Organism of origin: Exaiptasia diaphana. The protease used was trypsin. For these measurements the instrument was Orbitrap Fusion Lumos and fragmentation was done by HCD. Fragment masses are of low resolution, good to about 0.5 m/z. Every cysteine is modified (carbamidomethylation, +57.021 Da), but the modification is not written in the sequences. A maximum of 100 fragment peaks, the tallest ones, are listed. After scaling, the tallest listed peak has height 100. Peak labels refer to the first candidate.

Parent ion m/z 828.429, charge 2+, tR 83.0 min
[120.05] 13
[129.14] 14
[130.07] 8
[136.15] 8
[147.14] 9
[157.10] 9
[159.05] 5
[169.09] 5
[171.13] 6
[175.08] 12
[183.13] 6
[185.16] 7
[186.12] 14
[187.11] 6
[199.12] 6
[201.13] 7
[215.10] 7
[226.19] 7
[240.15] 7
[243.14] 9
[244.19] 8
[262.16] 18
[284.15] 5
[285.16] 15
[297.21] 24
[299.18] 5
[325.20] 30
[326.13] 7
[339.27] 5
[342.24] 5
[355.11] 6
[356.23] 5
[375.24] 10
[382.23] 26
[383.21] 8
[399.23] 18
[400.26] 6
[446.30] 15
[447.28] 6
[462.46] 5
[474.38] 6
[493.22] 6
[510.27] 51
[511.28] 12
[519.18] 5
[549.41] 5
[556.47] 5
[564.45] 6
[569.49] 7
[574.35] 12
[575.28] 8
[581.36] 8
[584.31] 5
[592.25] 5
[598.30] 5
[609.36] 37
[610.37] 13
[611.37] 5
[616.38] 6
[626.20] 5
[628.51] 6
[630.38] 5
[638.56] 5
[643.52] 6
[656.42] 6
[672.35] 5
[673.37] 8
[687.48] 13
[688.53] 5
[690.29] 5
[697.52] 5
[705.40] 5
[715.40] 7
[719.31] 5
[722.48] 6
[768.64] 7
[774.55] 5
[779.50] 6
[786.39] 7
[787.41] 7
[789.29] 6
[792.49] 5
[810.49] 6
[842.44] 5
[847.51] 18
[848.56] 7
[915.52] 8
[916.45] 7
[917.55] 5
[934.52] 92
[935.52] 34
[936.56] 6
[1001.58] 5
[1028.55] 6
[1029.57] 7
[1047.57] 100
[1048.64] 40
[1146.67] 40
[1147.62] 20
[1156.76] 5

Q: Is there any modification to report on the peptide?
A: Yes. Mods: cyclisation to pyroglutamate on the N-terminus.

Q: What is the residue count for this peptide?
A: Peptide length = 15 residues.

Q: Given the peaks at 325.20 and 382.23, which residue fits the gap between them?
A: The match is glycine (G): gap 57.03, residue mass 57.02.

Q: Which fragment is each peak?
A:
175.08: y(1) +R
262.16: y(2) +S
375.24: y(3) +L
446.30: y(4) +A
574.35: y(5) +Q
687.48: y(6) +L
847.51: y(7) +C
934.52: y(8) +S
1047.57: y(9) +I
1146.67: y(10) +V
226.19: b(2) +[Gln->pyro-Glu]-QN
325.20: b(3) +V
382.23: b(4) +G
510.27: b(5) +Q
609.36: b(6) +V
722.48: b(7) +I
157.10: y(1)-H2O
1029.57: y(9)-H2O
493.22: b(5)-NH3
592.25: b(6)-NH3
705.40: b(7)-NH3
792.49: b(8)-NH3
297.21: a(3)
581.36: a(6)
383.21: b(4) isotope
447.28: y(4) isotope
511.28: b(5) isotope
610.37: b(6) isotope
688.53: y(6) isotope
848.56: y(7) isotope
935.52: y(8) isotope
1048.64: y(9) isotope
1147.62: y(10) isotope

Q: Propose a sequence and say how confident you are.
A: {"[Gln->pyro-Glu]-QNVGQVISCLQALSR": "99%"}

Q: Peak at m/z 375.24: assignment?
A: At m/z 375.24 the ion is y(3), which denotes the last 3 residues (LSR), charge 1+.

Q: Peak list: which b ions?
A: b2, b3, b4, b5, b6 and b7.

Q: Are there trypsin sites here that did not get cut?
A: No missed cleavages.

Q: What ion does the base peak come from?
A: Assignment for m/z 1047.57: y(9), i.e. the last 9 residues (ISCLQALSR), charge 1+.